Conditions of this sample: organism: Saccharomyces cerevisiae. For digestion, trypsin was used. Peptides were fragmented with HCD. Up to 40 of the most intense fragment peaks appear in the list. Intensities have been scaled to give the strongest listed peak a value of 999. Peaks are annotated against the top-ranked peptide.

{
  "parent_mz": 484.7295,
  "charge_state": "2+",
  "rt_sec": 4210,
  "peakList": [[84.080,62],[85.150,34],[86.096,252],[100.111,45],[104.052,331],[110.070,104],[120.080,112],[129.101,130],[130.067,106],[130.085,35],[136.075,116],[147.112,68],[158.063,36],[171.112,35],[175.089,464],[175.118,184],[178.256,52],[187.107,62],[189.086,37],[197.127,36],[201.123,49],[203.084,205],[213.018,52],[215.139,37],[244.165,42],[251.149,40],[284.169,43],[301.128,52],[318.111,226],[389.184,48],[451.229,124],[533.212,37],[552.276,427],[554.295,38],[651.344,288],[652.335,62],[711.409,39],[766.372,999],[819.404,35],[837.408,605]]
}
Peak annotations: immonium M = 104.052 | immonium F = 120.080 | a2 = 175.089 | y1 = 175.118 | int. VT = 201.123 | b2 = 203.084 | b3 = 318.111 | y3 = 451.229 | y4 = 552.276 | y5 = 651.344 | y6 = 766.372 | y7-H2O = 819.404 | y7 = 837.408
Candidates, best first:
1. MADVTFER - high, 99%
Monoisotopic mass: 967.4433 Da; Share of listed intensity explained: 70%; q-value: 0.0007; Neutral mass: 967.444 Da